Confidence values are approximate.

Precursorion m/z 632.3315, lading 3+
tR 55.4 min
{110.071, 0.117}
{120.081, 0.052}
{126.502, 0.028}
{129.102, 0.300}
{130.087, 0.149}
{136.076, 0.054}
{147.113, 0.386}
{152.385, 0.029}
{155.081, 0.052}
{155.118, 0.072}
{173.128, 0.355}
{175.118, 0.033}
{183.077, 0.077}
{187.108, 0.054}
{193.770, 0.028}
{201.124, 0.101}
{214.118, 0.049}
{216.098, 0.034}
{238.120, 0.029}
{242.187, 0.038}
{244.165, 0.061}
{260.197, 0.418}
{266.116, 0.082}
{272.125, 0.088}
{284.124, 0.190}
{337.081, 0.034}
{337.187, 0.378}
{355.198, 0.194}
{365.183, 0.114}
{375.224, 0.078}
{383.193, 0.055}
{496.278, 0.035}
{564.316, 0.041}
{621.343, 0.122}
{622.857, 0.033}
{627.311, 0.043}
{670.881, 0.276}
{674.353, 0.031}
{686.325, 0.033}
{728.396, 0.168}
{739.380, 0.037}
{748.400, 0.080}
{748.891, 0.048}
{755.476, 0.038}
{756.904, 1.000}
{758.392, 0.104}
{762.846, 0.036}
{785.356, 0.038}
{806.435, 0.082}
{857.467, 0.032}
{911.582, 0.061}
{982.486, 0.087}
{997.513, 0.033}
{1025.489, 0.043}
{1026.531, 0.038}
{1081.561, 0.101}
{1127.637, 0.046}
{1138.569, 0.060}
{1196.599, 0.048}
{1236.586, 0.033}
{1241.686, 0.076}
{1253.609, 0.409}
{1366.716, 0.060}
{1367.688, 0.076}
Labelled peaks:
ion	m/z
y14(2+)	756.904
y2	260.197
y1	147.113
int TV-28	173.128
y1-18	129.102
y12(2+)	670.881
a4	355.198
b3	284.124
y13(2+)	728.396
y1-17	130.087
y11(2+)	621.343
b4-18	365.183
int TV	201.124
int VGD	272.125
y15(2+)	806.435
b3-18	266.116
y14-17(2+)	748.400
y3	375.224
b2	183.077
y11	1241.686
b4	383.193
a2	155.081
int VN	214.118
y10	1127.637
y2-18	242.187
y7	755.476
int PGLLD	496.278
int NT	216.098
Possible sequences:
- (-17.03)-QATVGDVNTDRPGLLDLK (99%)
Calculated mass: 1893.9796 Da | Precursor mass error: -3.7 ppm | Backbone bonds with an ion: 11 of 17 | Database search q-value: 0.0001 | Measured neutral mass: 1893.973 Da | Residues whose order the peaks leave open: Q1-A2, T9-R11, P12-L15

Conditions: Species listed for the study: Homo sapiens and Mus musculus. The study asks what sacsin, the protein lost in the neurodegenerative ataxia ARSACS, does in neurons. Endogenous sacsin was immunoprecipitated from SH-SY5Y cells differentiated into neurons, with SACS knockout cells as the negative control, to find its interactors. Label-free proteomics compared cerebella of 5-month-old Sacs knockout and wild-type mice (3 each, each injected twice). Conditions of this sample: strain: C57BL/6; material: cerebellum; genotype: wild type; extract: whole tissue lysate (8 M urea); method: Orbitrap Exploris 480. Proteolysis: trypsin. Fragmented by HCD.